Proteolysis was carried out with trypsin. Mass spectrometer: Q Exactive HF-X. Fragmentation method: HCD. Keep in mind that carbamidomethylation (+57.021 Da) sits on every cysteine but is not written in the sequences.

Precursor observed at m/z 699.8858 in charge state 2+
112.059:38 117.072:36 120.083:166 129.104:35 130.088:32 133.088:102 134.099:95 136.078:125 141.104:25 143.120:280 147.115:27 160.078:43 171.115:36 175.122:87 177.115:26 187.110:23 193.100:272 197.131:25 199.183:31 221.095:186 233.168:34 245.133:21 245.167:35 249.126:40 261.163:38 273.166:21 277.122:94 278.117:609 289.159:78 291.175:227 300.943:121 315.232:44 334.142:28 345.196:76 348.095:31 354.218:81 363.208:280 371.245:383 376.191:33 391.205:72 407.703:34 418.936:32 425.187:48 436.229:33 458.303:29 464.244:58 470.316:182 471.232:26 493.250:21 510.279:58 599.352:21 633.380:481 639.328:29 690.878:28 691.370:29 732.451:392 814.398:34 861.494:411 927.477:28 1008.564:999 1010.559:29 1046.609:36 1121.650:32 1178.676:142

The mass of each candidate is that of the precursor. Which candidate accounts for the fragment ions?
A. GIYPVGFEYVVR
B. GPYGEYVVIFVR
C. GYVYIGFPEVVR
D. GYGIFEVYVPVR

Option: D; peptide: GYGIFEVYVPVR. Matched b and y ions per candidate: 2 for A, 1 for B, 4 for C and 12 for D.

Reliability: 99%
Peak assignments: 1008.56 [y8], 278.12 [b3], 633.38 [y5], 861.49 [y7], 732.45 [y6], 371.25 [y3], 143.12 [internal GI-CO], 363.21 [a4], 193.10 [a2], 221.10 [b2], 470.32 [y4], 120.08 [imm. F], 1178.68 [y10], 136.08 [imm. Y], 277.12 [internal FE], 175.12 [y1], 354.22 [y3-NH3], 391.21 [b4], 249.13 [internal FE-CO], 261.16 [internal IF], 171.12 [internal GI], 233.17 [internal IF-CO], 376.19 [internal FEV], 1121.65 [y9], 691.37 [p-NH3++], 690.88 [p-H2O++], 197.13 [internal VP]